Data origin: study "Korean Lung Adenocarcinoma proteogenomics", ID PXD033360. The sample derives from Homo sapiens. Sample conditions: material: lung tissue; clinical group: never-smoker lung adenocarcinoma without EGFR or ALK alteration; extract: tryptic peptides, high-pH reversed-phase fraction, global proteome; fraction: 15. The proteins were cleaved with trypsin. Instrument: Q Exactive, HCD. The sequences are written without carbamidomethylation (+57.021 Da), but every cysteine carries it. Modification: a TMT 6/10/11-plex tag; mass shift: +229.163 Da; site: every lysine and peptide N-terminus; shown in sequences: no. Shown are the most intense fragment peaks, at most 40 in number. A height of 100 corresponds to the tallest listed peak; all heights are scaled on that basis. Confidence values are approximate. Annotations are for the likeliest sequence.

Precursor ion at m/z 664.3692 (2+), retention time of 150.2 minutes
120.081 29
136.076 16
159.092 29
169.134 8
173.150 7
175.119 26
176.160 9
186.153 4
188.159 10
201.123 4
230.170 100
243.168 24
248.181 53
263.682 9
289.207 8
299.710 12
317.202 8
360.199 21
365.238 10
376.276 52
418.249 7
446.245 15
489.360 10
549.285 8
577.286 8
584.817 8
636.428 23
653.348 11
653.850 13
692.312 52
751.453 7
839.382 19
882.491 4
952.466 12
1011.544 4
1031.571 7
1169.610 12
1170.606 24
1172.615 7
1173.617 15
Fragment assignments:
- y1 +K, 376.276
- y2 +L, 489.360
- y3 +F, 636.428
- y4 +D, 751.453
- y5 +M, 882.491
- y6 +E, 1011.544
- b1 +S, 317.202
- b2 +E, 446.245
- b3 +M, 577.286
- b4 +D, 692.312
- b5 +F, 839.382
- b6 +L, 952.466
- a1, 289.207
- a2, 418.249
- a3, 549.285
- Imm-F, 120.081
- cleaved tag, 230.170
Rank 1: SEMDFLK - 99%
Elemental formula: C54[13C]8H100N10[15N]2O17S
Theoretical neutral mass: 1326.7259 Da
Precursor error: -1.6 ppm
Bonds covered: 6 of 6
Protein's organism: Homo sapiens